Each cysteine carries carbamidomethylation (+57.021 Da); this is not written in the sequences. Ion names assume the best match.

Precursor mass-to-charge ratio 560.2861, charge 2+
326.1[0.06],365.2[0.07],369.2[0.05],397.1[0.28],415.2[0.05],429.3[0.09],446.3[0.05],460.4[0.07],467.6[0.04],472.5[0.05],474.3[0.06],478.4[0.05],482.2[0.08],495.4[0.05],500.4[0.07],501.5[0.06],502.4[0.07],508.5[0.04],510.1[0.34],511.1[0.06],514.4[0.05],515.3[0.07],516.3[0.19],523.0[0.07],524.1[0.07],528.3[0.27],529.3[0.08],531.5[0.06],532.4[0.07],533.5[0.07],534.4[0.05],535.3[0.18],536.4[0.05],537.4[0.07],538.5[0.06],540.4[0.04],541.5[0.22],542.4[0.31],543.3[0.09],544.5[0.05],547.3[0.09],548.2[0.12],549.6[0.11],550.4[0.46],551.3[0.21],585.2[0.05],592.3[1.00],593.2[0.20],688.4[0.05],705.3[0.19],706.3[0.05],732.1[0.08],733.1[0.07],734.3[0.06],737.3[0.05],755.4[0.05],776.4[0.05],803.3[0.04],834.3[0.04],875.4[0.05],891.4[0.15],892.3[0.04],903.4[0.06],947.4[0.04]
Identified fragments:
365.2	y3
478.4	y4
535.3	y5
592.3	y6
705.3	y7
776.4	y8
891.4	y9
415.2	b4
528.3	b5
585.2	b6
755.4	b8
326.1	b3-H2O
397.1	b4-H2O
737.3	b8-H2O
529.3	b5 M+1
536.4	y5 M+1
593.2	y6 M+1
706.3	y7 M+1
892.3	y9 M+1
Best hit: EVDALGGLM[Oxidation]AK (99%)
PTMs: oxidation on M9
Molecular formula: C47H82N12O17S
Calculated monoisotopic mass: 1118.5642 Da
Matched intensity: 41%
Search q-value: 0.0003
Observed mass: 1118.558 Da
Order not shown by the fragments: E1-V2, M9-K11

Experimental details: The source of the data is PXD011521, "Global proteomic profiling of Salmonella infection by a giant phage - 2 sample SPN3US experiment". enzyme=trypsin. Acquisition was done on LTQ Orbitrap Velos. Fragment tolerance: 0.5 m/z.